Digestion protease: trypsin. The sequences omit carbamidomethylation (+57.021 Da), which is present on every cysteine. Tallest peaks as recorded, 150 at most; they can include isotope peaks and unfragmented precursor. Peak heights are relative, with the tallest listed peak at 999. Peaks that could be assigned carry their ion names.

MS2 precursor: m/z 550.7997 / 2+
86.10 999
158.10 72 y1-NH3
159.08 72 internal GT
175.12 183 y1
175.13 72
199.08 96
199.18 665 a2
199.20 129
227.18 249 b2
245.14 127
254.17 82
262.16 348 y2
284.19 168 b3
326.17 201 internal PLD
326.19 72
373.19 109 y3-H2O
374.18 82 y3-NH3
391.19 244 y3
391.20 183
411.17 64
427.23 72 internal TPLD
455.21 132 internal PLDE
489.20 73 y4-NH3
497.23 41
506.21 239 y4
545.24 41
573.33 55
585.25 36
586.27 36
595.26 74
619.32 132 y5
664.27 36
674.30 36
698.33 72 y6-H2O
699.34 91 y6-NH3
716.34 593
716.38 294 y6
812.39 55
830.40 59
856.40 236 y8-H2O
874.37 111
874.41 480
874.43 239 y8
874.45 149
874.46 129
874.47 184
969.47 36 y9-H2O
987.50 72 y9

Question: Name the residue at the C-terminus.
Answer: Arginine (R).

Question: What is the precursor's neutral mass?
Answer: Applying (m/z − 1.00728) × 2 yields 1099.585 Da.

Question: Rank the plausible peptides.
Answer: LIGTPLDESR, 0.99

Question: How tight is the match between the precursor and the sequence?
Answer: -2.3 ppm, based on a calculated m/z of 550.8009.

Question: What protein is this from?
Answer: Cytochrome C biogenesis protein (BB451_04960, A0AB73RX07, Helicobacter pylori), residues 479 to 488; the same sequence is also encoded elsewhere (other genes: 31).

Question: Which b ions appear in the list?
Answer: b2 and b3.

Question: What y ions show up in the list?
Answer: y1, y2, y3, y4, y5, y6, y8 and y9.